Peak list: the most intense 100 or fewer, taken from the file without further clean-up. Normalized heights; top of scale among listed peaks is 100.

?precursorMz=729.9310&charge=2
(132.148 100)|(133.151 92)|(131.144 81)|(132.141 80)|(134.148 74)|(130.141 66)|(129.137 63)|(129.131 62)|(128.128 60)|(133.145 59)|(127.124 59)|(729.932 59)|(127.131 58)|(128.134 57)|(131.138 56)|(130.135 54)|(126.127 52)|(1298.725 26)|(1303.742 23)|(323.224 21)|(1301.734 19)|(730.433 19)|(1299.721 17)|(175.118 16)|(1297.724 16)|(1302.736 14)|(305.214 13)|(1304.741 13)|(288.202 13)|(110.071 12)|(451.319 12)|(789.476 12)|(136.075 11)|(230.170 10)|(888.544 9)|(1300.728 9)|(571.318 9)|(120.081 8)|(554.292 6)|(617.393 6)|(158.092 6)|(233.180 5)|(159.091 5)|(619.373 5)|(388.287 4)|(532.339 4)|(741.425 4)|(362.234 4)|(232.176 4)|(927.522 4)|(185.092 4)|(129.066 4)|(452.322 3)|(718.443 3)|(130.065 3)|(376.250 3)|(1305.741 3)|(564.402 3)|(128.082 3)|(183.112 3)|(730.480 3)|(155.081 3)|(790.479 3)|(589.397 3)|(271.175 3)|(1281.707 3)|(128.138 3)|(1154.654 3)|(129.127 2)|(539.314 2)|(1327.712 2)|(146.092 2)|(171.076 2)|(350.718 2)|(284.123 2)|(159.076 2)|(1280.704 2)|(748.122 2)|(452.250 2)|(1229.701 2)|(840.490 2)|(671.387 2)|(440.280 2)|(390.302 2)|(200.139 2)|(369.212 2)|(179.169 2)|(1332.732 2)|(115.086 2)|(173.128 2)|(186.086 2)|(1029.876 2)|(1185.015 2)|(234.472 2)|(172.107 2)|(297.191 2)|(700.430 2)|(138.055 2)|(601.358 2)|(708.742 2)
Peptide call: [TMTpro]-GGLSVAVPGEIR (near certain)
Formula: C58[13C]7H112N16[15N]2O19 | Calculated mass: 1457.8527 Da | Mass error: -3.6 ppm | Explained intensity: 79% | Bonds covered: 8 of 11 | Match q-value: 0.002 | Residues the ladder does not order: G2-L3, P8-E10
Interpreted peaks:
ion	m/z
y1	175.118
y2	288.202
y5	571.318
y7	741.425
y8	840.490
y9	927.522
b1	362.234
b3	532.339
b4	619.373
b5	718.443
b6	789.476
b7	888.544
y1-NH3	158.092
y2-NH3	271.175
y5-NH3	554.292
b4-H2O	601.358
b5-H2O	700.430
precursor++	729.932
PGE internal	284.123
whole tag	305.214
reporter	126.127
reporter	127.124
reporter	127.131
reporter	128.128
reporter	128.134
reporter	128.138
reporter	129.127
reporter	129.131
reporter	129.137
reporter	130.135
reporter	130.141
reporter	131.138
reporter	131.144
reporter	132.141
reporter	132.148
reporter	133.145
reporter	133.151
reporter	134.148
precursor++ M+1	730.433
b6 M+1	790.479

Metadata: Sample: Homo sapiens. Enzymatic digestion was performed using trypsin. For these measurements the instrument was Orbitrap Exploris 480 and fragmentation was done by HCD.